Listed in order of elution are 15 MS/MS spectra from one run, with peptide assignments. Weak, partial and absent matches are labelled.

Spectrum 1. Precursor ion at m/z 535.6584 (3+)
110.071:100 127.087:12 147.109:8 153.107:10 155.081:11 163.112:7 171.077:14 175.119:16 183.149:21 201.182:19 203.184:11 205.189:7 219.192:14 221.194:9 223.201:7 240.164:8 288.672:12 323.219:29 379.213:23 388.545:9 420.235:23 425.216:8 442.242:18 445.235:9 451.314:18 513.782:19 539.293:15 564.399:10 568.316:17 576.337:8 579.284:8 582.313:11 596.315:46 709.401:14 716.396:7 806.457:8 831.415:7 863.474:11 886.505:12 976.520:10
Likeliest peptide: not identified

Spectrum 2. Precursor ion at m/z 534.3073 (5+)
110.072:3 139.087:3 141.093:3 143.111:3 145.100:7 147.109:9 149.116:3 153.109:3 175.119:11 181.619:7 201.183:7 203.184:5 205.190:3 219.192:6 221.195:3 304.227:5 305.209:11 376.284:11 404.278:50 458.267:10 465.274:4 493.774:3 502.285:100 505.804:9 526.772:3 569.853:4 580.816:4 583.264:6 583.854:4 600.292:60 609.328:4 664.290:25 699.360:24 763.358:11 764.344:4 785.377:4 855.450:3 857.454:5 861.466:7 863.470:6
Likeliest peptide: unidentified

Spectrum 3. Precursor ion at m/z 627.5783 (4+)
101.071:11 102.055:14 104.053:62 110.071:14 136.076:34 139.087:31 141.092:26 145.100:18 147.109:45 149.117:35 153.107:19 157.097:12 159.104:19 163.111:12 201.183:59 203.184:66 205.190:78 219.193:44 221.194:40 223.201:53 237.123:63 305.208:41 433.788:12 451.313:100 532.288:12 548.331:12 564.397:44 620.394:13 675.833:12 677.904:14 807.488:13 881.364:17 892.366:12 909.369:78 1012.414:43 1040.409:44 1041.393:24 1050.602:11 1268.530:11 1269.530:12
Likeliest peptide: TYDRDNSGMIDK[+304.2054]NELK[+304.2054] - probable
Chemical formula: C92[13C]14H175N29[15N]2O36S; Calculated monoisotopic mass: 2506.2947 Da; Mass error: -4.2 ppm; Matched intensity: 43%
Fragment assignments: 102.055 imm(E), 104.053 imm(M), 136.076 imm(Y), 237.123 a2, 451.313 y1, 564.397 y2, 620.394 y5^2, 677.904 y6^2, 807.488 y4, 909.369 b8, 1012.414 a9, 1040.409 b9, 1268.530 b11, 1269.530 b11 13C

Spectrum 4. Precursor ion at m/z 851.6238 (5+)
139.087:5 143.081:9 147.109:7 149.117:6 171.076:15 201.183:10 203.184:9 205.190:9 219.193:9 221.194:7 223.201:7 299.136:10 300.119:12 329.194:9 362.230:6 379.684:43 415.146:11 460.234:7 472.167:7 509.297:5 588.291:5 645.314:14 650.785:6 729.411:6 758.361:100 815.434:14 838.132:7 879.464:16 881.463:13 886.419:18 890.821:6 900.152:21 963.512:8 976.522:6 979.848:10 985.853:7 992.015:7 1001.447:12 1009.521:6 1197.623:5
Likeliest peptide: no peptide assigned

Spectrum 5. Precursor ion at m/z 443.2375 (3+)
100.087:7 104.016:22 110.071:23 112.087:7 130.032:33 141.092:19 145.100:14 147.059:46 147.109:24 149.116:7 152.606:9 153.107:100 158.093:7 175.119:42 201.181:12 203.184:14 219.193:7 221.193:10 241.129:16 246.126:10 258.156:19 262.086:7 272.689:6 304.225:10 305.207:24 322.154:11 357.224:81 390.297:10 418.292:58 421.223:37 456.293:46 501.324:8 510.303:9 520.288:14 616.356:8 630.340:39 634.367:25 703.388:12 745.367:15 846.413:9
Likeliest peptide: [+304.2054]-LTDC[+71.0371]VVM[+15.9949]R - probable
Chemical formula: C48[13C]7H98N15[15N]O17S2; Calculated monoisotopic mass: 1326.6942 Da; Mass error: -2.7 ppm; Matched intensity: 50%
Fragment assignments: 112.087 imm(R-17), 158.093 y1-17, 175.119 y1, 258.156 y2-64, 322.154 y2, 357.224 y3-64, 390.297 a1, 418.292 b1, 421.223 y3, 456.293 y4-64, 501.324 b2-18, 520.288 y4, 616.356 b3-18, 630.340 y5-64, 634.367 b3, 745.367 y6-64, 846.413 y7-64

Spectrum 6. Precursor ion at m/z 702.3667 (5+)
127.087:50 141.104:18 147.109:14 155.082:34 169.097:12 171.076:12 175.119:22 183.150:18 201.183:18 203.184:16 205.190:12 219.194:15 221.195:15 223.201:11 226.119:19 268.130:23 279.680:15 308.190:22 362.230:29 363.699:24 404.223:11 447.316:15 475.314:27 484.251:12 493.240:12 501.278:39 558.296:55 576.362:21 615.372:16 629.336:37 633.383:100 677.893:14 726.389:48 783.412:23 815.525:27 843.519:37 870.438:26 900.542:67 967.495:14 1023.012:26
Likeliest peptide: [+304.2054]-GLTGPIGP[+15.9949]P[+15.9949]GPAGAP[+15.9949]GDK[+304.2054]GETGPSGPAGPTGAR - outside chance; else [+304.2054]-GLTGPIGPP[+15.9949]GP[+15.9949]AGAP[+15.9949]GDK[+304.2054]GETGPSGPAGPTGAR - outside chance
The fragments leave the site open.
Fragment assignments for the leading candidate: 127.087 int GP-28, 155.082 int GP, 169.097 int PA, 171.076 int GP[+15.9949], 175.119 y1, 226.119 int GPA, 268.130 int P[+15.9949]GP, 362.230 b1, 363.699 y8^2, 404.223 y4, 447.316 a2, 475.314 b2, 484.251 y11^2, 501.278 y5, 558.296 y6, 576.362 b3, 615.372 b4-18, 629.336 y7, 633.383 b4, 726.389 y8, 783.412 y9, 815.525 a6, 843.519 b6, 870.438 y10, 900.542 b7, 967.495 y11

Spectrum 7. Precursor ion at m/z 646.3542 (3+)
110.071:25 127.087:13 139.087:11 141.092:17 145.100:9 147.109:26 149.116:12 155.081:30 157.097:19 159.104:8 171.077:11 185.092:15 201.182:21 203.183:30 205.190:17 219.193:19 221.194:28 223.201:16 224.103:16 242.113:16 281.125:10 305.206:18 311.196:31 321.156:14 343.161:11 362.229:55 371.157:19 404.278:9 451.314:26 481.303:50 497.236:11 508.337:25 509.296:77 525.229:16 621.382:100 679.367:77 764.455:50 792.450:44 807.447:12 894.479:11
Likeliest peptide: [+304.2054]-GFP[+15.9949]GLPGPSGEP[+15.9949]GK[+304.2054] - favoured
Fragment assignments: 127.087 int PG-28, 155.081 int PG, 157.097 int PS-28, 171.077 int P[+15.9949]G, 185.092 int PS, 224.103 int GPS-18, 242.113 int GPS, 311.196 y3^2, 362.229 b1, 371.157 int PSGE, 451.314 y1, 481.303 a2, 508.337 y2, 509.296 b2, 525.229 int PGPSGE, 621.382 y3, 679.367 b4, 764.455 a5, 792.450 b5, 807.447 y5, 894.479 y6

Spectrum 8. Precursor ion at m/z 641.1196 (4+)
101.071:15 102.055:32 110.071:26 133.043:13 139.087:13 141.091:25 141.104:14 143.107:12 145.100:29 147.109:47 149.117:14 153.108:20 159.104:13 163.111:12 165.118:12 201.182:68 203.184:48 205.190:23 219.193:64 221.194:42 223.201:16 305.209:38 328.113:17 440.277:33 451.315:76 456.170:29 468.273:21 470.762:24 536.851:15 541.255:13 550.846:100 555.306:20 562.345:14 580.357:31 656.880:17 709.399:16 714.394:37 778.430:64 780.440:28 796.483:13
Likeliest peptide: [+304.2054]-YSLK[+304.2054]PN[+0.9840]DQILAEEK[+304.2054] - probable
Chemical formula: C94[13C]21H189N26[15N]3O35; Calculated monoisotopic mass: 2560.4516 Da; Mass error: -0.9 ppm; Matched intensity: 50%
Fragment assignments: 101.071 imm(Q), 102.055 imm(E), 305.209 tag ion, 328.113 int PN[+0.9840]D, 440.277 a1, 451.315 y1, 456.170 int PN[+0.9840]DQ, 468.273 b1, 550.846 b4^2, 555.306 b2, 562.345 y2-18, 580.357 y2, 656.880 b6^2, 709.399 y3, 714.394 b7^2, 778.430 b8^2, 780.440 y4

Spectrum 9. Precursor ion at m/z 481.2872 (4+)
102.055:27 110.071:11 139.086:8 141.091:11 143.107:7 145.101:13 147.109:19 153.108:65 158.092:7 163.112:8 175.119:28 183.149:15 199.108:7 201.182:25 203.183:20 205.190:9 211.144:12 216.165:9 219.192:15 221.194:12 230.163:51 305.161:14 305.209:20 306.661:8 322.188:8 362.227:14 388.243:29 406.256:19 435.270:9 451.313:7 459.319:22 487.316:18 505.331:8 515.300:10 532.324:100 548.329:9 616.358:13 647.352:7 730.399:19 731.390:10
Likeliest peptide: [+304.2054]-TVE[-18.0106]NIK[+304.2054]DPLFR - uncertain; else [+304.2054]-T[-18.0106]VENIK[+304.2054]DPLFR - outside chance
The fragments leave the site open.
Fragment assignments for the leading candidate: 158.092 y1-17, 175.119 y1, 305.161 y2-17, 322.188 y2, 406.256 b1, 435.270 y3, 487.316 b2-18, 505.331 b2, 515.300 y4-17, 532.324 y4, 616.358 b3, 647.352 y5, 730.399 b4

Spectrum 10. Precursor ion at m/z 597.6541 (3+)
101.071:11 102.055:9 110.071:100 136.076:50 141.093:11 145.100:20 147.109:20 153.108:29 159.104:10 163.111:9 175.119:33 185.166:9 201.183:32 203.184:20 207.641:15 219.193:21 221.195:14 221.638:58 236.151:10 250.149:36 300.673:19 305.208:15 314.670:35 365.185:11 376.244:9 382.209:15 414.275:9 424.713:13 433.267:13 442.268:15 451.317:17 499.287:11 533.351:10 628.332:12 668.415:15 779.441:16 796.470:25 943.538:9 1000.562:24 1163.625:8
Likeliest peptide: [+304.2054]-HGEYGFQN[-17.0265]ALIVR - uncertain; else [+304.2054]-HGEYGFQ[-17.0265]NALIVR - outside chance
The fragments leave the site open.
Fragment assignments for the leading candidate: 101.071 imm(Q), 102.055 imm(E), 110.071 imm(H), 136.076 imm(Y), 175.119 y1, 221.638 b1^2, 250.149 b2^2, 314.670 b3^2, 414.275 a1, 424.713 b5^2, 442.268 b1, 499.287 b2, 628.332 b3, 668.415 y6, 779.441 y7-17, 796.470 y7, 943.538 y8, 1000.562 y9, 1163.625 y10

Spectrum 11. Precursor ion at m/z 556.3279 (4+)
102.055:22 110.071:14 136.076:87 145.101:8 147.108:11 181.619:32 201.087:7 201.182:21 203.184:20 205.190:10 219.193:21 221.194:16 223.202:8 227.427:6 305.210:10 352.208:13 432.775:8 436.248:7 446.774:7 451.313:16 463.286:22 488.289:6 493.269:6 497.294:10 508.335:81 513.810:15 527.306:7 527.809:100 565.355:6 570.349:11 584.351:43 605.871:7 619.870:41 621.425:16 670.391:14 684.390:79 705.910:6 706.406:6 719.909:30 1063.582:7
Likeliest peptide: [+304.2054]-M[+57.0215]K[+304.2054]EIAEAYLGK[+304.2054] - favoured; else [+304.2054]-MK[+304.2054]E[+57.0215]IAEAYLGK[+304.2054] - outside chance
The fragments leave the site open.
Fragment assignments for the leading candidate: 102.055 imm(E), 136.076 imm(Y), 201.087 int AE, 305.210 tag ion, 451.313 y1, 463.286 b2^2, 493.269 b1, 508.335 y2, 527.809 b3^2, 584.351 b4^2, 619.870 b5^2, 621.425 y3, 684.390 b6^2, 719.909 b7^2

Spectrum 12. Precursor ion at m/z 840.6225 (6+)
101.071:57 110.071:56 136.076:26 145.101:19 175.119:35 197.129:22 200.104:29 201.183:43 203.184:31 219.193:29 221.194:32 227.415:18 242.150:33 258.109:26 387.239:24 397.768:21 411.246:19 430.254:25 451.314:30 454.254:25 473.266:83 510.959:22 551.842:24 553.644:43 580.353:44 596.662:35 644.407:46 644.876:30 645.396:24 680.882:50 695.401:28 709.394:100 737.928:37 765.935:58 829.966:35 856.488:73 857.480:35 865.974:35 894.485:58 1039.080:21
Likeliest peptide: [+304.2054]-K[+304.2054]LHD[+57.0215]EEIQELQAQIQEQHVQIDMDVSK[+304.2054]PDLTAALR - outside chance; else [+304.2054]-K[+304.2054]LH[+57.0215]DEEIQELQAQIQEQHVQIDMDVSK[+304.2054]PDLTAALR - outside chance; else [+304.2054]-K[+304.2054]LHDE[+57.0215]EIQELQAQIQEQHVQIDMDVSK[+304.2054]PDLTAALR - outside chance
The fragments leave the site open.
Fragment assignments for the leading candidate: 101.071 imm(Q), 110.071 imm(H), 175.119 y1, 200.104 int QA, 242.150 int IQ, 258.109 int QE, 387.239 b4^3, 430.254 b5^3, 473.266 b6^3, 510.959 b7^3, 553.644 b8^3, 580.353 b4^2, 596.662 b9^3, 644.407 y6, 644.876 b5^2, 709.394 b6^2, 765.935 b7^2, 829.966 b8^2, 856.488 y8, 894.485 b9^2

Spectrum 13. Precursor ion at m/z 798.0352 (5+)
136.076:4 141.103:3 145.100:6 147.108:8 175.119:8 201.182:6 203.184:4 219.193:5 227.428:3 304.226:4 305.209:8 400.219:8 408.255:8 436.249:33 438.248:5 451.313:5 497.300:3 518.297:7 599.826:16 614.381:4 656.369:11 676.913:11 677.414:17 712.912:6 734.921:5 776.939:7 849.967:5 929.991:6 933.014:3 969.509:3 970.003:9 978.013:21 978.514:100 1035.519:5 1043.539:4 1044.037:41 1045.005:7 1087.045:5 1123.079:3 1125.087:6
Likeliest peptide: [+304.2054]-RLEAAHTDLLQLLESEK[+304.2054]DLEEAEEYK[+304.2054] at M+1 - uncertain
Fragment assignments: 136.076 imm(Y), 400.219 b8^3, 451.313 y1, 518.297 b11^3, 599.826 b8^2, 614.381 y2, 656.369 b9^2, 712.912 b10^2, 776.939 b11^2

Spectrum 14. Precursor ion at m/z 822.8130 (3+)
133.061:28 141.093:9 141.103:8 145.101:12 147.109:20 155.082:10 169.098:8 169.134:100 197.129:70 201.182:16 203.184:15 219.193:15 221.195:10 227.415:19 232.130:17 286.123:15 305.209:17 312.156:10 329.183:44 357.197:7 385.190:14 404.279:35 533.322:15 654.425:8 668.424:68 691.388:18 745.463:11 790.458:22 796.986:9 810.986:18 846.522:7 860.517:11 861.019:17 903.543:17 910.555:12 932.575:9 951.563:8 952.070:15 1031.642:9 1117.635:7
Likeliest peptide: [+304.2054]-VETGVLK[+304.2054]PGMVVTFAPVN - secure
Chemical formula: C99[13C]14H188N26[15N]2O30S; Calculated monoisotopic mass: 2465.4177 Da; Mass error: -0.2 ppm; Matched intensity: 74%; Protein: Elongation factor 1-alpha (EEF1A1, A0A452E2H7); Protein positions: 267-284
Fragment assignments: 133.061 y1, 141.103 int AP-28, 155.082 int PG, 169.098 int AP, 169.134 int PV-28, 197.129 int PV, 232.130 y2, 286.123 int PGM, 312.156 y3-17, 329.183 y3, 385.190 int PGMV, 404.279 b1, 533.322 b2, 668.424 b7^2, 691.388 b4, 745.463 b9^2, 790.458 b5, 810.986 b10^2, 860.517 b11^2, 861.019 b11^2 13C, 903.543 b6, 951.563 b13-18^2, 952.070 b13-17^2

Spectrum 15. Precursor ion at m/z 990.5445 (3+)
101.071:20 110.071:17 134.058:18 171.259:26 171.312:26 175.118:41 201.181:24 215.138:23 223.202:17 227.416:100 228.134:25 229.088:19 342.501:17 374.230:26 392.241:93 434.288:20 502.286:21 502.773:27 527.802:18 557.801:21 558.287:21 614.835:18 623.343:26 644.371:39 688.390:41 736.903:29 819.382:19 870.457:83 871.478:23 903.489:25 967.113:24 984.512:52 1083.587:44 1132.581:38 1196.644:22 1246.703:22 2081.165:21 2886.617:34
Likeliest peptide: [+304.2054]-SPAQSQTQLNLSTLLVNPEGPTLTR - probable
Chemical formula: C121[13C]7H217N36[15N]O43; Calculated monoisotopic mass: 2968.6136 Da; Mass error: -0.7 ppm; Matched intensity: 46%
Fragment assignments: 101.071 imm(Q), 175.118 y1, 215.138 int TL, 228.134 int LN, 392.241 b1, 644.371 y6, 688.390 b4, 870.457 y8, 903.489 b6, 984.512 y9, 1083.587 y10, 1132.581 b8, 1196.644 y11

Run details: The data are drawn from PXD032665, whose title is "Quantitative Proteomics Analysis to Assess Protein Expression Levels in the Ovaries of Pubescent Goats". The sample material stems from Capra hircus. Sample details: strain: Anhui white goat; material: ovary; itraq mix: prepubertal and pubertal ovaries. The digesting enzyme was trypsin. MS/MS acquired on Q Exactive HF.